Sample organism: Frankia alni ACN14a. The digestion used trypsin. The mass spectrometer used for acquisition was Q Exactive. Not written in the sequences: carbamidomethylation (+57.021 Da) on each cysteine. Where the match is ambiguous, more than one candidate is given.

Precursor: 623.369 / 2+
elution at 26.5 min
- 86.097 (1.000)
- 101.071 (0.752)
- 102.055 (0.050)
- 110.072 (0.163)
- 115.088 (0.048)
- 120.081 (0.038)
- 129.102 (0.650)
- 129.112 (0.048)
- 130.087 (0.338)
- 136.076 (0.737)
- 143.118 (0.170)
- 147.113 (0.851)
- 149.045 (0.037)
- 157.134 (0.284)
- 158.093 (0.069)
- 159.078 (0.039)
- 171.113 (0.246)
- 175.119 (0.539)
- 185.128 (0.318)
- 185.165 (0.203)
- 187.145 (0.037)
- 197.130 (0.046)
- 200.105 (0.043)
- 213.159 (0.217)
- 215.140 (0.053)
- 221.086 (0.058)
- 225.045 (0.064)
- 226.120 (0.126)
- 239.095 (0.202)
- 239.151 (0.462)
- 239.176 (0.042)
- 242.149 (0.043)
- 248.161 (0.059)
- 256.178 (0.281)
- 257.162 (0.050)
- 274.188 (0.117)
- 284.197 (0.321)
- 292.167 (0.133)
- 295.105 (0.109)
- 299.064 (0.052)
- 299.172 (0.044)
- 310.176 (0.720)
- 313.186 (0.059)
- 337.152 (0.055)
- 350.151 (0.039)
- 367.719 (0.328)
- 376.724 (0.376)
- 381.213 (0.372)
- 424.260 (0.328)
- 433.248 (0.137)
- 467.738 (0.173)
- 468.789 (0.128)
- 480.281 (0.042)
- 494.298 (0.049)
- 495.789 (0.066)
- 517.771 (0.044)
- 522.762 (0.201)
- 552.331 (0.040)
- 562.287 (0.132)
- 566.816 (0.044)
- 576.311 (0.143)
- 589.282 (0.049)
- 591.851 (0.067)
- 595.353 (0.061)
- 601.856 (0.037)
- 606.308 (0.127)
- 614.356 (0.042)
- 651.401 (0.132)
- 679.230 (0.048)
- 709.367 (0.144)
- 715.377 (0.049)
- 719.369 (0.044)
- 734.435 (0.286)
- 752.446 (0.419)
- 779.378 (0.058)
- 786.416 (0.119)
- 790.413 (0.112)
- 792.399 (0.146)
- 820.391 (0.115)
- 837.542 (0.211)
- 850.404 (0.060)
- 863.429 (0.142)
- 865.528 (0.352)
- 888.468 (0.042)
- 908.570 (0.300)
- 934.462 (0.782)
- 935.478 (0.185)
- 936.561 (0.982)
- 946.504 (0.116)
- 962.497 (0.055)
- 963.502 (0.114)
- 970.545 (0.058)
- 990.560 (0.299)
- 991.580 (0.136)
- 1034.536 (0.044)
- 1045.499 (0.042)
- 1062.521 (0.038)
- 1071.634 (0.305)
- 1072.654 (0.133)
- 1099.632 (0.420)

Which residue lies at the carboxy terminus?
K, that is, lysine.

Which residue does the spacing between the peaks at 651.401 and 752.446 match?
The step is 101.045; threonine (T) has residue mass 101.048 and matches it.

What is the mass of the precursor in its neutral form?
It is 1244.723 Da, since (m/z − 1.00728) × 2 gives that value.

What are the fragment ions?
| m/z | ion |
|---|---|
| 147.113 | y1 |
| 310.176 | y2 |
| 381.213 | y3 |
| 494.298 | y4 |
| 595.353 | y5 |
| 990.560 | y10 |
| 495.789 | y10 2+ |
| 256.178 | b2 |
| 552.331 | b6 |
| 651.401 | b7 |
| 752.446 | b8 |
| 376.724 | b8 2+ |
| 865.528 | b9 |
| 936.561 | b10 |
| 468.789 | b10 2+ |
| 1099.632 | b11 |
| 129.102 | y1-H2O |
| 130.087 | y1-NH3 |
| 292.167 | y2-H2O |
| 239.151 | b2-NH3 |
| 734.435 | b8-H2O |
| 367.719 | b8-H2O 2+ |
| 424.260 | b9-H2O 2+ |
| 908.570 | a10 |
| 1071.634 | a11 |
| 614.356 | precursor-H2O 2+ |
| 143.118 | int(AV-CO) |
| 171.113 | int(AV) |
| 187.145 | int(TI-CO) |
| 197.130 | int(TI-H2O) |
| 200.105 | int(GAA) |
| 215.140 | int(TI) |
| 226.120 | int(PGA) |
| 242.149 | int(AAV) |
| 299.172 | int(GAAV) |
| 86.097 | imm L/I |
| 129.112 | imm R |
| 136.076 | imm Y |

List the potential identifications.
VRPGAAVTIAYK
Estimated confidence: high
Probable second peptide in the scan: LAQPQFEGQTK/2 at m/z 623.82, with b2 185.128, y2 248.161, b3 313.186, y5 562.287, y8 934.462, y9 1062.521